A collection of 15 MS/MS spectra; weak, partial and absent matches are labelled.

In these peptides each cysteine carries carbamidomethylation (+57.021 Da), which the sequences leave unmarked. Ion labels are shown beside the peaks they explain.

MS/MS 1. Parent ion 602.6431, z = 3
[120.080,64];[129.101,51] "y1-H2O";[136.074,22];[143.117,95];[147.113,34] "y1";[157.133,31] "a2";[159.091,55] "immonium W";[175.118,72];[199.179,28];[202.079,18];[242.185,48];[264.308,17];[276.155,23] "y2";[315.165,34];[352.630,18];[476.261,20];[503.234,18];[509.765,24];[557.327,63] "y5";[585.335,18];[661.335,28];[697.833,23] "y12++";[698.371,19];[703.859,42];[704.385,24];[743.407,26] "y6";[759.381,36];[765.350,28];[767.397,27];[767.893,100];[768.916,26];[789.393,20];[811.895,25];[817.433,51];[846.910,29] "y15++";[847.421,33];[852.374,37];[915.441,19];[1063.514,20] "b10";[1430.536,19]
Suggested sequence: IANLHQVDGDWPAIEK
Conf.: 90%
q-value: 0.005 | From protein: X-linked retinitis pigmentosa GTPase regulator homolog (glo-4, Q5DX34)

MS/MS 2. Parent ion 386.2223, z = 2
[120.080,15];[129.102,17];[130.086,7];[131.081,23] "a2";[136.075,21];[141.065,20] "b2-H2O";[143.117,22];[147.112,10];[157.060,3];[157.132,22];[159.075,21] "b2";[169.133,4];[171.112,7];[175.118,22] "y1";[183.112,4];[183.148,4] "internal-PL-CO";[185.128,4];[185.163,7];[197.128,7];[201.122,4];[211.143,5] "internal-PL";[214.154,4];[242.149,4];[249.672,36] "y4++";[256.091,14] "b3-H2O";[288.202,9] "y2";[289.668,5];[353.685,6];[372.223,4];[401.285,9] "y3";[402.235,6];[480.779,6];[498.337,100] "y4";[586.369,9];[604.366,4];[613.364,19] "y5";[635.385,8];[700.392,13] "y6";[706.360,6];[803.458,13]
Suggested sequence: ASDPLLR
Conf.: 98%
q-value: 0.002 | From protein: 26S proteasome non-ATPase regulatory subunit 2 (rpn-1, Q9GZH5)

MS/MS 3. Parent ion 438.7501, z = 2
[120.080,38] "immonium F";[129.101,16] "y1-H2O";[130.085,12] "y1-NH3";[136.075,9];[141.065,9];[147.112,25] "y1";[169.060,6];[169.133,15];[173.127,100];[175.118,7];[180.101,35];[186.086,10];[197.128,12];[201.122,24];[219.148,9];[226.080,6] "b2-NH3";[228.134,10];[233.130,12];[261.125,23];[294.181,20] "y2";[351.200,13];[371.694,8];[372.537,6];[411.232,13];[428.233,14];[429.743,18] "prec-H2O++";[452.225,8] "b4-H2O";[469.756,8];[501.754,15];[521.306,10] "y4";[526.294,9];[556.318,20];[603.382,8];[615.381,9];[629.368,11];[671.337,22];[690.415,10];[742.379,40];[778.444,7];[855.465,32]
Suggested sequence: QNINIFK
Conf.: 65%
Runners-up: anything else 35%

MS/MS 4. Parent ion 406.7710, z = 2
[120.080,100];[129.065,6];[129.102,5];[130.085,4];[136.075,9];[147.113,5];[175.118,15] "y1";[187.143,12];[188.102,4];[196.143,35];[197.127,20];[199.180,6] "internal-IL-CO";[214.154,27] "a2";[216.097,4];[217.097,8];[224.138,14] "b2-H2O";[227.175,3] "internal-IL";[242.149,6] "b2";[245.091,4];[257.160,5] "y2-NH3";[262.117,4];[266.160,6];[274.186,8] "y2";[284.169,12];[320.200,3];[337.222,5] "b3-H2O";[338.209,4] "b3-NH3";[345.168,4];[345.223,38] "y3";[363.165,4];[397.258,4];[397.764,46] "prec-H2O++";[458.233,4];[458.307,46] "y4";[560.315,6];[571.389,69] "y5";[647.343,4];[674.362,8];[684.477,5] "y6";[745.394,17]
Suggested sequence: QILLAVR
Conf.: 85%
Runners-up: QLLLAVR 10%
I/L variants: identical fragment masses.
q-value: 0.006

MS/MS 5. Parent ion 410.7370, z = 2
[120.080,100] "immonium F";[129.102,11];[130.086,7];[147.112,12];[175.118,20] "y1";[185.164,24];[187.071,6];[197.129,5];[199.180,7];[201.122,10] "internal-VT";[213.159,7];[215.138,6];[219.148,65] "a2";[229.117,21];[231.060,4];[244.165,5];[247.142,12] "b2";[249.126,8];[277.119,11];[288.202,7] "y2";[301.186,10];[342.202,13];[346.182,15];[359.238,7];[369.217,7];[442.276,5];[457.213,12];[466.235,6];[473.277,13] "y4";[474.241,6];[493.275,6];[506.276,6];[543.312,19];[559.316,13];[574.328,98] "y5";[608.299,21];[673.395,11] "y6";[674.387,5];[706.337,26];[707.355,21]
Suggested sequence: FVTGQLR
Conf.: 85%
Runners-up: anything else 15%
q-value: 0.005

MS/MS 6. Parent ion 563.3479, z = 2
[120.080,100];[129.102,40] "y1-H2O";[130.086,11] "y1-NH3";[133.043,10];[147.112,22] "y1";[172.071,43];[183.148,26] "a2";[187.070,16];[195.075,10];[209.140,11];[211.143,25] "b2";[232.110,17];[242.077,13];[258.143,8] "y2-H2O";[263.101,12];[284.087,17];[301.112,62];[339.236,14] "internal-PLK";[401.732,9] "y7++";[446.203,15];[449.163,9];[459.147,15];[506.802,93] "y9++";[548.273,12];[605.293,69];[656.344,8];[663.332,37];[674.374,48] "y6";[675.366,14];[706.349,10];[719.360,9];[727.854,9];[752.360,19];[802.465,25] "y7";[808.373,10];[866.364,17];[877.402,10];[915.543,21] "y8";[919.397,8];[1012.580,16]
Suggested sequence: IPLKPTSIEK
Conf.: 95%
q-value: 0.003 | From protein: Mannose-1-phosphate guanylyltransferase catalytic subunit beta (tag-335, A3QMC8)

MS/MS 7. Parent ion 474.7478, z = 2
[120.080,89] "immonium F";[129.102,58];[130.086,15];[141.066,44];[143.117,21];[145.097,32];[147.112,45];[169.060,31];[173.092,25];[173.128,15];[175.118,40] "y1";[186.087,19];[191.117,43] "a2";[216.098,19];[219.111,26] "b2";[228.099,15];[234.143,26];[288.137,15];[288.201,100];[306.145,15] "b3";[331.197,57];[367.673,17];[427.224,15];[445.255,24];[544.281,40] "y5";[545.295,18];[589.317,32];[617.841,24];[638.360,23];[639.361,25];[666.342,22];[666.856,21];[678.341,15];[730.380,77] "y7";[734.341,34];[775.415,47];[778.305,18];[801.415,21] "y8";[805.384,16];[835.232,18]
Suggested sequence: FASVNSPAR
Conf.: 80%
Runners-up: anything else 20%

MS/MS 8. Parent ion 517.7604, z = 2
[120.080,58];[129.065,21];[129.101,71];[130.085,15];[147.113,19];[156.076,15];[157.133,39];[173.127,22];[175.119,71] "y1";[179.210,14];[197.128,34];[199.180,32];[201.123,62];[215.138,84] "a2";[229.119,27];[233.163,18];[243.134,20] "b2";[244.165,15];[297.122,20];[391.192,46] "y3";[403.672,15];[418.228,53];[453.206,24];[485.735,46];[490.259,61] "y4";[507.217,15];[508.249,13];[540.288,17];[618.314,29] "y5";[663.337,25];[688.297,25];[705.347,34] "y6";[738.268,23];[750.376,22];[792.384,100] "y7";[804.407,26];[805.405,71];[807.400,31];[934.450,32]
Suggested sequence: ELSSQVTDR
Conf.: 98%
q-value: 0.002 | From protein: Downstream Neighbor of SoN homolog (dnsn-1, Q95X82)

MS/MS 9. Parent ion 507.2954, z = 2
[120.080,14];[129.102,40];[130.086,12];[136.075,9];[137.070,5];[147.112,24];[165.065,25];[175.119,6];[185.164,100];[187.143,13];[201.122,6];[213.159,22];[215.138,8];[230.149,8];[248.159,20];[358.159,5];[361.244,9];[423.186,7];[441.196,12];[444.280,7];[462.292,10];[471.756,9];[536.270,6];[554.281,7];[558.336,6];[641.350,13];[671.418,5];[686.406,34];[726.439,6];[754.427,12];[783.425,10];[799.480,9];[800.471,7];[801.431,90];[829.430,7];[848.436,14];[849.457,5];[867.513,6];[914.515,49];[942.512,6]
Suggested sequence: unidentified

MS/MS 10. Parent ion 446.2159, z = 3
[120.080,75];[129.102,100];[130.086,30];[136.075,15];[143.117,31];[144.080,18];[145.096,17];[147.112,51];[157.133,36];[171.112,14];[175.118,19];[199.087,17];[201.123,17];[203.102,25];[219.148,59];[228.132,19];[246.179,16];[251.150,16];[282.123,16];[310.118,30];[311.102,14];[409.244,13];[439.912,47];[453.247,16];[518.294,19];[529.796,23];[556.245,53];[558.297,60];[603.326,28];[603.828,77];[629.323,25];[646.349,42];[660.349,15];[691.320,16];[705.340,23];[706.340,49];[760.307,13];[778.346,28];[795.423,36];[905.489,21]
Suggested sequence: unassigned

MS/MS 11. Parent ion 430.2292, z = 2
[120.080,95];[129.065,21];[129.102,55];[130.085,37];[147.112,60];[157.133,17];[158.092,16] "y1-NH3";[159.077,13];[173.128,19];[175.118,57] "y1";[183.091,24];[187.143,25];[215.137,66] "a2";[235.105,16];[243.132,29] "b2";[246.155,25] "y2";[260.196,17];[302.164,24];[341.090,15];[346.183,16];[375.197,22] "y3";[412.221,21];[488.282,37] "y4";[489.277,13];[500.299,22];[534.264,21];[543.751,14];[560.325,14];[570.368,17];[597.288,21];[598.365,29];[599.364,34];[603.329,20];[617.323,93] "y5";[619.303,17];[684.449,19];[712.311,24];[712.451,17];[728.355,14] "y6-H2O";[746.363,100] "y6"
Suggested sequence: IEEIEAR
Conf.: 90%
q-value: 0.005

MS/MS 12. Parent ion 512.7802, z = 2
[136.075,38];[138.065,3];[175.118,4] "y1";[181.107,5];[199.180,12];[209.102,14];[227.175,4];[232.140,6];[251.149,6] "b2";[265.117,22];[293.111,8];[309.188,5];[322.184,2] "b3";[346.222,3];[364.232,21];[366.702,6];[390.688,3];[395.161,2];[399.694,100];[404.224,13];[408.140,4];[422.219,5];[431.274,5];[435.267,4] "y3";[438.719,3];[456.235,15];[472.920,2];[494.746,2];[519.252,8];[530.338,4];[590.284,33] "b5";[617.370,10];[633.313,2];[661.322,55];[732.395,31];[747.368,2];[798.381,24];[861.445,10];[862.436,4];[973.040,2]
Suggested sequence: HIAHMFIR
Conf.: 35%
Runners-up: anything else 65%

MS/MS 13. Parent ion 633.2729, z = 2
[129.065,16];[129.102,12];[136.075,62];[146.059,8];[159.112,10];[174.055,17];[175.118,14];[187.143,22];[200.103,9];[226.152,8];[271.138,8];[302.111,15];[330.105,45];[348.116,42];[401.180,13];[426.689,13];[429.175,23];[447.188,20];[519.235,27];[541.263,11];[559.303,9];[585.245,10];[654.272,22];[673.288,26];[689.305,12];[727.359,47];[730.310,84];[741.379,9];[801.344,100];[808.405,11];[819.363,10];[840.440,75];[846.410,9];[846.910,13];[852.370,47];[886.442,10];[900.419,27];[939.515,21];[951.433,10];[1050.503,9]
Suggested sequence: not identified

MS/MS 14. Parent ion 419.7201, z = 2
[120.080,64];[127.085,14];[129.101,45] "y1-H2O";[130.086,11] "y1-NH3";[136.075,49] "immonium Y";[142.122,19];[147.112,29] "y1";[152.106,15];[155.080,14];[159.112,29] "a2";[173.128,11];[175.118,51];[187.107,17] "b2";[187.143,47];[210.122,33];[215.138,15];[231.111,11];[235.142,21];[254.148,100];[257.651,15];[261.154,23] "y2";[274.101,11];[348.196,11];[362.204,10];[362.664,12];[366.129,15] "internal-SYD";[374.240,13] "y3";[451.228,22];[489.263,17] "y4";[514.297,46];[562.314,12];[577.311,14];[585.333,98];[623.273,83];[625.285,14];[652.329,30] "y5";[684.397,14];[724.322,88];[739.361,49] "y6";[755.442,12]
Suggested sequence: VSYDLNK
Conf.: 98%
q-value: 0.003 | From protein: Cell division cycle protein 27 homolog (mat-1, Q9N593)

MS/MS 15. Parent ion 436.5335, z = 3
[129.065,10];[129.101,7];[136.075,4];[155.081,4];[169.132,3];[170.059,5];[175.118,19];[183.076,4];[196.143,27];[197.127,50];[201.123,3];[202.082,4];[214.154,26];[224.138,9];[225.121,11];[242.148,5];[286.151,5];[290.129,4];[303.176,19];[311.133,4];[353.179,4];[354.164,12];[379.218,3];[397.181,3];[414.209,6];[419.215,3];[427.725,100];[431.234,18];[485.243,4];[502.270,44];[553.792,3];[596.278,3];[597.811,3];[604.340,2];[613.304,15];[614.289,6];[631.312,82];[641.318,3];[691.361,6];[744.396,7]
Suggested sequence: no confident match

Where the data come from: The sample derives from Caenorhabditis elegans. Embryo extracts incubated with GFP-Trap beads, washed, boiled in SDS buffer, SDS-PAGE and in-gel digestion; nanoLC (C18, 73-min gradient) on Orbitrap Exploris 480 with FAIMS Pro (CV -45/-65), DDA, label-free quantification. Sample conditions: material: embryos; treatment: heat stress (26 °C); extract: GFP-Trap immunoprecipitation. enzyme=trypsin. Fragment spectra were generated by HCD and measured on Orbitrap Exploris 480.